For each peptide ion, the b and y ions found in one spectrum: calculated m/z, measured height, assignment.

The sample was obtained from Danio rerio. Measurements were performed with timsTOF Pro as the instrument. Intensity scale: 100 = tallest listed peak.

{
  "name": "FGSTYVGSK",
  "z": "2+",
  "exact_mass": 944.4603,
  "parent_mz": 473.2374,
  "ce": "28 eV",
  "masses": [799.36, 798.40, 741.38, 654.35, 556.24, 553.30, 390.23, 292.13, 291.17, 234.14, 205.10],
  "heights": [7.1, 29.8, 22.7, 27.0, 30.5, 87.9, 100.0, 33.3, 55.3, 21.3, 53.2],
  "label": ["b8", "y8", "y7", "y6", "b5", "y5", "y4", "b3", "y3", "y2", "b2"]
}

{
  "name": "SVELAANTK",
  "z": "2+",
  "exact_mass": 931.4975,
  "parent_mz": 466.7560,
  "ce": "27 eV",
  "masses": [845.47, 746.40, 617.36, 504.28, 500.27, 433.24, 362.20, 316.15, 248.16],
  "heights": [31.5, 100.0, 70.6, 58.2, 19.9, 61.6, 26.7, 15.1, 52.1],
  "label": ["y8", "y7", "y6", "y5", "b5", "y4", "y3", "b3", "y2"]
}

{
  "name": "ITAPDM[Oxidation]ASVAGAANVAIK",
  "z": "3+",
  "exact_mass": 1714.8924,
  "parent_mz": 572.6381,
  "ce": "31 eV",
  "masses": [1218.65, 1071.62, 1030.49, 1000.58, 913.55, 902.43, 814.48, 803.36, 751.39, 743.44, 716.33, 715.87, 686.42, 645.29, 615.38, 544.35, 536.31, 498.26, 457.28, 430.30, 407.74, 383.23, 331.23, 308.19, 260.20, 215.14],
  "heights": [7.8, 13.9, 10.4, 8.4, 12.6, 13.9, 74.8, 15.2, 23.0, 100.0, 35.9, 15.5, 64.1, 16.8, 58.9, 36.9, 4.5, 32.4, 10.7, 42.1, 16.8, 13.9, 44.3, 16.5, 3.6, 16.5],
  "label": ["y13", "y12", "b11", "y11", "y10", "b9", "y9", "b8", "y16++", "y8", "b7", "y15++", "y7", "b6", "y6", "y5", "y12++", "b5", "y10++", "y4", "y9++", "b4", "y3", "y6++", "y2", "b2"]
}

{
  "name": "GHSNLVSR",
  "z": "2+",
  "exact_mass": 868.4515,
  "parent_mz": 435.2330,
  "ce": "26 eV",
  "masses": [675.38, 588.35, 509.25, 474.30, 396.16, 361.22, 282.12, 262.15, 195.09],
  "heights": [100.0, 36.5, 4.7, 17.9, 15.2, 15.9, 26.0, 18.6, 3.4],
  "label": ["y6", "y5", "b5", "y4", "b4", "y3", "b3", "y2", "b2"]
}

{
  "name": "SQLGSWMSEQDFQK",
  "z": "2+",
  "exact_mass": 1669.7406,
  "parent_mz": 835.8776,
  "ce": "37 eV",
  "masses": [1455.66, 1342.57, 1285.55, 1249.52, 1198.52, 1012.44, 1006.43, 881.40, 877.39, 794.37, 790.36, 665.33, 659.31, 537.27, 473.24, 422.24, 386.20, 329.18, 275.17, 216.10],
  "heights": [8.6, 38.8, 45.7, 7.8, 10.3, 51.7, 7.8, 100.0, 29.3, 56.1, 37.9, 44.8, 33.6, 20.7, 44.8, 61.2, 71.5, 90.5, 26.7, 58.6],
  "label": ["y12", "y11", "y10", "b11", "y9", "y8", "b9", "y7", "b8", "y6", "b7", "y5", "b6", "y4", "b5", "y3", "b4", "b3", "y2", "b2"]
}

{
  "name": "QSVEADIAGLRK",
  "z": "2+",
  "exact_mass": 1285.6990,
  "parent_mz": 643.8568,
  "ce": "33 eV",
  "masses": [1158.65, 1071.62, 972.55, 871.42, 843.50, 814.39, 772.47, 743.36, 657.44, 544.36, 473.32, 444.21, 416.30, 315.17, 303.21],
  "heights": [18.4, 39.5, 51.7, 6.1, 69.4, 12.9, 74.9, 17.0, 87.1, 83.7, 100.0, 14.3, 15.6, 15.6, 17.7],
  "label": ["y11", "y10", "y9", "b9", "y8", "b8", "y7", "b7", "y6", "y5", "y4", "b4", "y3", "b3", "y2"]
}

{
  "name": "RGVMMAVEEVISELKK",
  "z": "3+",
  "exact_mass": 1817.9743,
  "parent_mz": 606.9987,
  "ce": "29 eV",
  "masses": [1074.60, 1003.47, 874.43, 816.52, 745.38, 717.45, 646.32, 604.37, 575.28, 551.77, 537.81, 473.28, 444.24, 388.29],
  "heights": [27.1, 27.1, 32.9, 12.9, 52.9, 37.1, 62.8, 30.0, 84.3, 38.6, 100.0, 57.1, 70.0, 50.0],
  "label": ["y9", "b9", "b8", "y7", "b7", "y6", "b6", "y5", "b5", "b10++", "y9++", "y8++", "b4", "y3"]
}

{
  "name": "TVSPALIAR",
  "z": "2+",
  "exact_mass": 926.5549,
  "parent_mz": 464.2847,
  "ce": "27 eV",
  "masses": [727.45, 640.41, 543.36, 472.32, 385.21, 359.24, 288.16],
  "heights": [100.0, 58.5, 63.4, 70.8, 56.1, 48.8, 25.6],
  "label": ["y7", "y6", "y5", "y4", "b4", "y3", "b3"]
}

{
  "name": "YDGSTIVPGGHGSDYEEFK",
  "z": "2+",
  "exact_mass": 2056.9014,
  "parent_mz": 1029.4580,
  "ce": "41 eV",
  "masses": [1421.63, 1322.56, 1084.51, 974.41, 947.45, 890.43, 736.35, 715.33, 637.28, 524.20, 423.22, 336.12],
  "heights": [33.3, 18.2, 13.6, 13.6, 100.0, 31.8, 93.9, 16.7, 31.8, 54.5, 31.8, 13.6],
  "label": ["y13", "y12", "b11", "y8", "b10", "b9", "b7", "y5", "b6", "b5", "y3", "b3"]
}

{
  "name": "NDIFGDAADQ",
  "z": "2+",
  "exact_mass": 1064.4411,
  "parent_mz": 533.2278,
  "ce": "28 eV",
  "masses": [919.38, 804.35, 733.32, 723.29, 662.28, 576.23, 547.25, 490.23, 404.18, 343.16, 333.14, 262.10, 230.08],
  "heights": [18.9, 11.7, 22.8, 12.8, 23.3, 5.0, 13.3, 25.6, 31.7, 100.0, 35.5, 22.8, 13.9],
  "label": ["b9", "b8", "b7", "y7", "b6", "y6", "b5", "b4", "y4", "b3", "y3", "y2", "b2"]
}

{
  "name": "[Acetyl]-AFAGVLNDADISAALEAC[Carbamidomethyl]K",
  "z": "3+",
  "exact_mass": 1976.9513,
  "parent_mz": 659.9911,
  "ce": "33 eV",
  "masses": [1377.63, 1263.59, 1077.52, 962.50, 901.44, 859.42, 849.41, 762.38, 745.86, 691.34, 601.33, 539.27, 507.22, 488.25, 389.18, 378.18, 332.16, 307.14],
  "heights": [16.2, 7.4, 61.8, 9.6, 23.5, 16.2, 100.0, 58.1, 22.1, 75.0, 31.6, 10.3, 37.5, 53.7, 46.3, 76.5, 44.1, 26.5],
  "label": ["y13", "y12", "y10", "y9", "b9", "y17++", "y8", "y7", "y14++", "y6", "b6", "y10++", "y4", "b5", "b4", "y3", "b3", "y2"]
}

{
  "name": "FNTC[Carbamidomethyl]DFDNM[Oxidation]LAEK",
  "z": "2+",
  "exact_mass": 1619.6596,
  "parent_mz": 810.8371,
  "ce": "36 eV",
  "masses": [836.38, 785.29, 638.22, 460.28, 363.17, 347.19, 262.12],
  "heights": [100.0, 16.7, 65.0, 50.0, 36.7, 18.3, 18.3],
  "label": ["y7", "b6", "b5", "y4", "b3", "y3", "b2"]
}